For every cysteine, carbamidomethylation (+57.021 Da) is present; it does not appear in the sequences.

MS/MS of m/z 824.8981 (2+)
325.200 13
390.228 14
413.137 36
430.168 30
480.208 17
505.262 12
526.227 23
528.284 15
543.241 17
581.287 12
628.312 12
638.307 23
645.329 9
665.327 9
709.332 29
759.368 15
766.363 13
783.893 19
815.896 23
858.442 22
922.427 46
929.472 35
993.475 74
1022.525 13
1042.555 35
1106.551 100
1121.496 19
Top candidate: QGDEILAVNGM(ox)DVSGK (90%)
Modified residues: oxidation on M11; Formula: C67H113N19O27S; Precursor error: +2.6 ppm; Explained intensity: 63%; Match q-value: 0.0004; Order taken from the database: Q1-I5, V8-M11, V13-K16
Peak assignments: y11 1106.551, y10 993.475, y9 922.427, b4-NH3 413.137, y10-CH4SO 929.472, y11-CH4SO 1042.555, parent-H2O^2 815.896, b6-H2O 638.307, b5 543.241, y8-CH4SO 759.368, y4 390.228, y5 505.262

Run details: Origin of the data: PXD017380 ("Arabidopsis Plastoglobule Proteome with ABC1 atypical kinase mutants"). The sample originates from Arabidopsis thaliana. Sample details: strain: Col-0; time: 2.5 weeks growth; medium: soil, 16 hour photoperiod. Protease: trypsin. Instrument: Q Exactive.